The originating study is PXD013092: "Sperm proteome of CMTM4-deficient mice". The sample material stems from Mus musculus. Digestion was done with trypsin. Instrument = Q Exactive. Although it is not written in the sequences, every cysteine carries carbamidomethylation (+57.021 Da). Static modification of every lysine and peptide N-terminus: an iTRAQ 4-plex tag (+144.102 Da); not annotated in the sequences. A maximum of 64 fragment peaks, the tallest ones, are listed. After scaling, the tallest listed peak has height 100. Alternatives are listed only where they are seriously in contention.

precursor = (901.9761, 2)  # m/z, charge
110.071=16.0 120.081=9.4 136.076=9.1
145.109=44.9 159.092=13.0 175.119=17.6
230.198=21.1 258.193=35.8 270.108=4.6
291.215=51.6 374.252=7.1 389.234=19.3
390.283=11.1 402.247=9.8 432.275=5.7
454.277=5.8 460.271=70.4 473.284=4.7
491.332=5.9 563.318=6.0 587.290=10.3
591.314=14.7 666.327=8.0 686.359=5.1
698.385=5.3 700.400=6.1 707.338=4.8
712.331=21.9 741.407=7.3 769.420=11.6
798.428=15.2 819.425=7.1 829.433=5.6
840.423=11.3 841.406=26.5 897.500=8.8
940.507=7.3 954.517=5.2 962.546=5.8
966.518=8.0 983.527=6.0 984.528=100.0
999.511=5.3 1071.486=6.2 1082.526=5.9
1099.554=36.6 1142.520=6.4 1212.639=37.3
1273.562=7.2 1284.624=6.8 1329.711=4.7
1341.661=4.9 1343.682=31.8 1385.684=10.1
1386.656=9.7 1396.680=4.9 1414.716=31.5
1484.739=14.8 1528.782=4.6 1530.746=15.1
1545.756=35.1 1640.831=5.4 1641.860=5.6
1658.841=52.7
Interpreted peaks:
m/z 291.215: y1
m/z 819.425: y6
m/z 966.518: y7
m/z 1414.716: y10
m/z 1545.756: y11
m/z 258.193: b1
m/z 389.234: b2
m/z 984.528: b6
m/z 1099.554: b7
m/z 402.247: y2-H2O
m/z 1396.680: y10-H2O
m/z 1082.526: b7-NH3
m/z 230.198: a1
m/z 120.081: immonium F
m/z 136.076: immonium Y
m/z 145.109: cleaved tag
First choice: LMERYFDGNLEK, probability 90%
Modified residues: only the fixed ones
Formula: C75[13C]6H127N19[15N]2O23S
Theoretical neutral mass: 1801.9276 Da
Explained intensity: 42%
Bonds covered: 6 of 11
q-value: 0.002
Protein: E3 ubiquitin-protein ligase ARIH1 (Arih1, Q9Z1K5)
Position in protein: 143-154
Organism: Mus musculus
Measured neutral mass: 1801.938 Da